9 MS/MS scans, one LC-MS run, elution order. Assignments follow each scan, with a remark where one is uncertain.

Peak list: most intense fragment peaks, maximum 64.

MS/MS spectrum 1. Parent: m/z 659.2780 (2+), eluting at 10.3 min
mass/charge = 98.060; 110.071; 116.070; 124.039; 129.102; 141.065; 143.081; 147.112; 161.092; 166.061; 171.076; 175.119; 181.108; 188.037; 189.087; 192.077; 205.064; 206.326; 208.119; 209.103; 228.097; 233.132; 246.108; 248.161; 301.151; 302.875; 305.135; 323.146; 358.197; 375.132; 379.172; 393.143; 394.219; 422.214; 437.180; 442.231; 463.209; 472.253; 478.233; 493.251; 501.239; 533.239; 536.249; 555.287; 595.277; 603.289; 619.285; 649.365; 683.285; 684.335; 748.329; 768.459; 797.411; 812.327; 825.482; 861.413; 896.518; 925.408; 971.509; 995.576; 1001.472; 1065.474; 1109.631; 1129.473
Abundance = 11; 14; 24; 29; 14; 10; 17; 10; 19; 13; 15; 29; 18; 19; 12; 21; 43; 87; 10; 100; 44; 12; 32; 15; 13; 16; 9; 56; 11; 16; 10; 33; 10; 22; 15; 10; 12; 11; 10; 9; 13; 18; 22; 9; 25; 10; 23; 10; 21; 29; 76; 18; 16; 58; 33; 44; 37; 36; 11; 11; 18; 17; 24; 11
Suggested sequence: STGM[Oxidation]IEMVM[Dioxidation]DR
Reliability: 50%
Other possibilities: STGM[Oxidation]IEM[Dioxidation]VMDR (40%)
Positional isomers that this scan does not fully resolve.
Protein: Myomesin 2 (Myom2, Q14BI5)
Protein's organism: Mus musculus
Annotation, assuming the first: a2 (161.092); b2-H2O (171.076); y1 (175.119); b2 (189.087); b3-H2O (228.097); b3 (246.108); b4-H2O (375.132); b4 (393.143); b5-CH4SO (442.231); y7^2+ (463.209); y5 (683.285); y6 (812.327); y7 (925.408); y9-CH4SO (1065.474); y9 (1129.473)

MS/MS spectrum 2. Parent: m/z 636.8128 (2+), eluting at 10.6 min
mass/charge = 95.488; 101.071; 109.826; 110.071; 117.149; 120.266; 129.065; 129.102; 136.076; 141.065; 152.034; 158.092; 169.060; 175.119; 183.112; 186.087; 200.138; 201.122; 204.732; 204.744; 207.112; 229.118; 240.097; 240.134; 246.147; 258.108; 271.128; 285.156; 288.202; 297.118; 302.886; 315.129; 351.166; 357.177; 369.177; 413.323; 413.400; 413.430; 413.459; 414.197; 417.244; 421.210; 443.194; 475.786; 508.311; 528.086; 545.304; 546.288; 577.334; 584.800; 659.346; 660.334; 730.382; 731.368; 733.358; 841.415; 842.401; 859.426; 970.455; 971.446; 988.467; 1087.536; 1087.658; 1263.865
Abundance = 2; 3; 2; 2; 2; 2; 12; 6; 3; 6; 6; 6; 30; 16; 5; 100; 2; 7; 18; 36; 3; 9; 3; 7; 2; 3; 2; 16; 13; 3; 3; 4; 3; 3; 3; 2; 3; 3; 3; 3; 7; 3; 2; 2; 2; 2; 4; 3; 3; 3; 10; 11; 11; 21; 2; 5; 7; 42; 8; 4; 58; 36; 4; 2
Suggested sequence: GQVEQAN[Deamidated]QELR
Reliability: 45%
Other possibilities: GQVEQANQ[Deamidated]ELR (40%); GQVEQ[Deamidated]ANQELR (10%)
Positional isomers that this scan does not fully resolve.
Protein: Laminin subunit beta-2 (Lamb2, Q61292)
Protein's organism: Mus musculus
Annotation, assuming the first: immonium Q (101.071); a2 (158.092); b2-NH3 (169.060); y1 (175.119); b2 (186.087); internal-VE-CO (201.122); internal-VE (229.118); internal-EQ-H2O (240.097); internal-EQ (258.108); b3 (285.156); y2 (288.202); internal-QAN[Deamidated] (315.129); y6-H2O^2+ (357.177); b4 (414.197); y3 (417.244); y7-H2O^2+ (421.210); y4 (545.304); y5 (660.334); y6 (731.368); y7-H2O (841.415); y7-NH3 (842.401); y7 (859.426); y8-H2O (970.455); y8-NH3 (971.446); y8 (988.467); y9 (1087.536)

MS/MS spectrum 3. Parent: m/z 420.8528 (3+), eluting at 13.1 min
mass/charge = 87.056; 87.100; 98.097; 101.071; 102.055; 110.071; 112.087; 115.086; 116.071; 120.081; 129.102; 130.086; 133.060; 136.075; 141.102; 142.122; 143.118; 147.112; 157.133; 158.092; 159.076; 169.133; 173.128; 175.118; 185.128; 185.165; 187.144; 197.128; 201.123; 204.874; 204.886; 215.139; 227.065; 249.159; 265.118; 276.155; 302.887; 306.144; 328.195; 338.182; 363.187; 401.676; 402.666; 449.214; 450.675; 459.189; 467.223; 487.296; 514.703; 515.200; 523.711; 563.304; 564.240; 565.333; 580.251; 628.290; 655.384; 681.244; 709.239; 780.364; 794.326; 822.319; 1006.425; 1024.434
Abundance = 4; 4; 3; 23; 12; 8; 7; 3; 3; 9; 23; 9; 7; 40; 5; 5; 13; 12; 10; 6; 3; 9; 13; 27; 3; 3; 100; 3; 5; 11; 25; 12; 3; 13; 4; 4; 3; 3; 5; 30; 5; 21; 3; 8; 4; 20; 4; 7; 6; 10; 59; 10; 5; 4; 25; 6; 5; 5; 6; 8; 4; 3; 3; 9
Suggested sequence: TLEDQANEYR with a sodium ion in place of a proton (+21.982 Da) (unlocalised)
Reliability: 90%
Protein: Myosin-6 (Myh6, Q02566)
Protein's organism: Mus musculus
Annotation: immonium N (87.056); immonium Q (101.071); immonium E (102.055); immonium R-NH3 (112.087); immonium Y (136.075); y1-NH3 (158.092); y1 (175.118); a2 (187.144); b2-H2O (197.128); b2 (215.139); y2 (338.182); y3-H2O (449.214); y7-NH3^2+ (450.675); y7^2+ (459.189); y3 (467.223); y8-H2O^2+ (514.703); y8-NH3^2+ (515.200); y8^2+ (523.711); y4-NH3 (564.240); y9^2+ (580.251); y6 (780.364); b7 (794.326)

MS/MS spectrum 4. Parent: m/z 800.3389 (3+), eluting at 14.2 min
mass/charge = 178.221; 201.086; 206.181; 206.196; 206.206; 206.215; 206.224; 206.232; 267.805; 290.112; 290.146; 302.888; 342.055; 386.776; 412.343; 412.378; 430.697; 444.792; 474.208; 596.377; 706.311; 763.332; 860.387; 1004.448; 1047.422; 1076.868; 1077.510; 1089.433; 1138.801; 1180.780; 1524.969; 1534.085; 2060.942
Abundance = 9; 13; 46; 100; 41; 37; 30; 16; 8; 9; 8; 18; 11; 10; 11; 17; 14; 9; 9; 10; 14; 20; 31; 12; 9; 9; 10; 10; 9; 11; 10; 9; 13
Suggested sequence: AEAENNSGVESSGYGSPGPTW[Dioxidation]DR
Reliability: 40%
Other possibilities: something unlisted (60%)
Annotation: b2 (201.086); y2 (290.146); y7^2+ (430.697); y8^2+ (474.208); y5 (706.311); y6 (763.332); y7 (860.387); y9 (1004.448)

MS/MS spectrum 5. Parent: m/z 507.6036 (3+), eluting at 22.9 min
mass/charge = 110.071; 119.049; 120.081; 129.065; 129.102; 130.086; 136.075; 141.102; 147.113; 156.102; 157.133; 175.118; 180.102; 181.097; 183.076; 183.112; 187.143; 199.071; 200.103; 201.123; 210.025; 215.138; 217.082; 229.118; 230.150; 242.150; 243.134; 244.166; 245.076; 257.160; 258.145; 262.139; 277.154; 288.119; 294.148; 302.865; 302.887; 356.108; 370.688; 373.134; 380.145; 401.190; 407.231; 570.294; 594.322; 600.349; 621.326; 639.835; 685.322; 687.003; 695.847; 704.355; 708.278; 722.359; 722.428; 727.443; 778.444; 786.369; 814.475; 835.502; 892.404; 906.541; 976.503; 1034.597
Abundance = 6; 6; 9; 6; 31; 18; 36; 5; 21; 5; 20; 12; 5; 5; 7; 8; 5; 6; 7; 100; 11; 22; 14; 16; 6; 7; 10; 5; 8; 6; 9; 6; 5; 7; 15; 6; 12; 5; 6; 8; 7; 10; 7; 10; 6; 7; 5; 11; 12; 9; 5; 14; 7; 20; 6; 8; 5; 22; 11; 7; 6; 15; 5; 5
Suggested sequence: no peptide assigned

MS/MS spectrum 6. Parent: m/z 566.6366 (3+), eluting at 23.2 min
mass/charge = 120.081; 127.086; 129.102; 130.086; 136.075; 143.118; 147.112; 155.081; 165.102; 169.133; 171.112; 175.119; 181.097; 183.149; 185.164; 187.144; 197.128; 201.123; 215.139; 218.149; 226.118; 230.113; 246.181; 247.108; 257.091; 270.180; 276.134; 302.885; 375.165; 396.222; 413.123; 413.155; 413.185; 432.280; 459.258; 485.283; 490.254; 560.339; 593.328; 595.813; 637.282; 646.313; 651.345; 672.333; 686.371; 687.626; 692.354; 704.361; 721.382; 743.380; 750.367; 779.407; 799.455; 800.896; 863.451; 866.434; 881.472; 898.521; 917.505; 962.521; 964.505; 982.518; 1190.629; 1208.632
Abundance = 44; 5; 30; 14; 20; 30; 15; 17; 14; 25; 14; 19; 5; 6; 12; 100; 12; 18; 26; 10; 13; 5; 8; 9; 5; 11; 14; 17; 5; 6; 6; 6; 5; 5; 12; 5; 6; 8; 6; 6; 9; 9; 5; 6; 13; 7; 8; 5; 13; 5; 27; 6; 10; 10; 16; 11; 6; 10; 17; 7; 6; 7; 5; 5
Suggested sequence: TLFQPQTGTYQTLAK at M+1
Reliability: 99%
Modifications: none
Share of listed intensity explained: 39%
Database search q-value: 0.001
Protein: SEC24 homolog C, COPII coat complex component (Sec24c, G3X972)
Protein's organism: Mus musculus
Stretches of unproven order: T1-L2, F3-Q6, G8-Y10, T12-L13
Annotation: immonium F (120.081); y1-H2O (129.102); y1-NH3 (130.086); immonium Y (136.075); y1 (147.112); a2 (187.144); b2-H2O (197.128); y2-NH3 (201.123); b2 (215.139); y2 (218.149); y4 (432.280); y5 (560.339); y8 (881.472); y9-H2O (964.505); y9 (982.518)

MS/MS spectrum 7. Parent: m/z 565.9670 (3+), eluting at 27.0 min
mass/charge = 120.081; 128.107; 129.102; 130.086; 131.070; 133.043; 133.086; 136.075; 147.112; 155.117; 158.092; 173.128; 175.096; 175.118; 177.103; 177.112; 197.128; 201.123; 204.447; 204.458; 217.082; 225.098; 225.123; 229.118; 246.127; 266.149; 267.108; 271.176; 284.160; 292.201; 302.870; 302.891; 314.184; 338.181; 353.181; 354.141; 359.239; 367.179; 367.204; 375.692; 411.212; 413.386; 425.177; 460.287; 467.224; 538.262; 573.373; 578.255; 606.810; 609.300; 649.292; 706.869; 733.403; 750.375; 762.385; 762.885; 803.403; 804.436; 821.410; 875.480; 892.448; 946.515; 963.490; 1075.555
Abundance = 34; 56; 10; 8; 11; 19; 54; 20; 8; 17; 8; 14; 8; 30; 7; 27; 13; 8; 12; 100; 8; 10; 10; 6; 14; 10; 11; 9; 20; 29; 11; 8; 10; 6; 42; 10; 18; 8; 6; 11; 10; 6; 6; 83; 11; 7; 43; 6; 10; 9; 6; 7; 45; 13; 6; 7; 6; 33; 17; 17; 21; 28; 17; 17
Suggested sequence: [Acetyl]-LQISHEAAAC[Carbamidomethyl]ITALR
Reliability: 80%
Other possibilities: something unlisted (20%)
Annotation: a1 (128.107); immonium C(cam) (133.043); y1-NH3 (158.092); internal-IS-CO (173.128); y1 (175.118); internal-IS (201.123); internal-SH (225.098); b2-H2O (266.149); internal-HE (267.108); y2-NH3 (271.176); b2 (284.160); internal-ISH (338.181); internal-SHE (354.141); y3 (359.239); b6-NH3^2+ (367.179); y6^2+ (367.204); b6^2+ (375.692); b7^2+ (411.212); internal-SHEA (425.177); y4 (460.287); internal-ISHE (467.224); y5 (573.373); y11^2+ (606.810); y13^2+ (706.869); y6 (733.403); b6 (750.375); y14-NH3^2+ (762.385); y14-NH3^2+ M+1 (762.885); b7-H2O (803.403); y7 (804.436); b7 (821.410); y8 (875.480); b8 (892.448); y9 (946.515); b9 (963.490); y10 (1075.555)

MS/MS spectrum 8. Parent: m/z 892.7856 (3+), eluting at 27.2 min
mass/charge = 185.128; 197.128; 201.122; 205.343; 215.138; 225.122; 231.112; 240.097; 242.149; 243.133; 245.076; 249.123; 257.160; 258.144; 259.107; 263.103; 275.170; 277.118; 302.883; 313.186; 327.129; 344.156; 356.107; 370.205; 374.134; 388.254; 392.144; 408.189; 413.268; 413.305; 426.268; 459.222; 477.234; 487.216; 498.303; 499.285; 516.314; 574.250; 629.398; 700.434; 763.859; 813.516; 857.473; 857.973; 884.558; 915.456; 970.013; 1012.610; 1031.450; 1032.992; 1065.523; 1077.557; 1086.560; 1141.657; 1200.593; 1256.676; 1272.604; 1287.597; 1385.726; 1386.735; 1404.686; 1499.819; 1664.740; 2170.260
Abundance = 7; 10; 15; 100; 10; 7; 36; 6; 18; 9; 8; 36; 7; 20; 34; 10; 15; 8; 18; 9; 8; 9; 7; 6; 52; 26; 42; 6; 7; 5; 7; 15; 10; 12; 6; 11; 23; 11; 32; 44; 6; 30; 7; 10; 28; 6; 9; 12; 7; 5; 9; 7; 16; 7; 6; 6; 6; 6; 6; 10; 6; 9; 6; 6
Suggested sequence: EFDISQQN[Deamidated]SKIEDEQALALQLQK
Reliability: 40%
Other possibilities: EFDISQQ[Deamidated]NSKIEDEQALALQLQK (25%); EFDISQ[Deamidated]QNSKIEDEQALALQLQK (25%)
Positional isomers that this scan does not fully resolve.
Protein: Myosin-6 (Myh6, Q02566)
Protein's organism: Mus musculus
Annotation, assuming the first: internal-AL (185.128); internal-IS (201.122); internal-IE-CO (215.138); internal-IE-H2O (225.122); internal-LQ (242.149); internal-IE (243.133); internal-ED (245.076); a2 (249.123); y2-H2O (257.160); y2-NH3 (258.144); b2-H2O (259.107); internal-FD (263.103); y2 (275.170); b2 (277.118); internal-QAL (313.186); internal-SQQ (344.156); internal-QLQ (370.205); b3-H2O (374.134); y3 (388.254); b3 (392.144); internal-LALQ (426.268); internal-QN[Deamidated]SK (459.222); b4-H2O (487.216); y9-NH3^2+ (498.303); y4-NH3 (499.285); y4 (516.314); b5-H2O (574.250); y5 (629.398); y6 (700.434); y7 (813.516); y15^2+ (857.473); y15^2+ M+1 (857.973); y8 (884.558); y17-H2O^2+ (970.013); y9 (1012.610); y19-H2O^2+ (1077.557); y19^2+ (1086.560); y10 (1141.657); y11 (1256.676); y12 (1385.726); y12 M+1 (1386.735); b14 (1664.740)

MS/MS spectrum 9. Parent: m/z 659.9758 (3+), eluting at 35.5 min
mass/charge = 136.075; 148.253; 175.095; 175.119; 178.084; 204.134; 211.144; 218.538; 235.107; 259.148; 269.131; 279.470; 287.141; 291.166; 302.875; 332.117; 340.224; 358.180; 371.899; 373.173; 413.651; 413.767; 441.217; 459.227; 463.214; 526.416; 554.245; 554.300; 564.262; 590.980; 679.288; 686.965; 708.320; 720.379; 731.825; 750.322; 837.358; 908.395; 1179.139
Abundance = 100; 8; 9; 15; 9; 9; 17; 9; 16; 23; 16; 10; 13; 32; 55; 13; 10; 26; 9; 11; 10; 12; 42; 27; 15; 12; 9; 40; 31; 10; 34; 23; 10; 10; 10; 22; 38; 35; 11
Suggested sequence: [Delta:H(2)C(2)]-LM[Oxidation]ATLFSTYASADTGDSGK
Reliability: 90%
Modifications: an acetaldehyde adduct on the N-terminus and oxidation on M2
Precursor mass error: +0.9 ppm
Share of listed intensity explained: 64%
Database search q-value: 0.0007
Protein: Myosin-6 (Myh6, Q02566)
Protein's organism: Mus musculus
Stretches of unproven order: L1-M2, L5-Y9, G15-D16, G18-K19
Annotation: immonium Y (136.075); y2 (204.134); internal-FS (235.107); a2 (259.148); b2-H2O (269.131); b2 (287.141); y3 (291.166); b3 (358.180); b4-H2O (441.217); b4 (459.227); y5 (463.214); b5-H2O (554.300); y6 (564.262); y7 (679.288); y8 (750.322); y9 (837.358); y10 (908.395)

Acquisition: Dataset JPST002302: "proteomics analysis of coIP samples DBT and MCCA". Species of origin: Mus musculus. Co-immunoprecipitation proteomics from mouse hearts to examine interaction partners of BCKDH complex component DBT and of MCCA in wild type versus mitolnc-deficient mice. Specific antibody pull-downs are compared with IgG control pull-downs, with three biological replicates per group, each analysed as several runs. The sample: treatment: IgG control pull-down. Digested with trypsin. MS2 spectra: HCD, acquired on Q Exactive.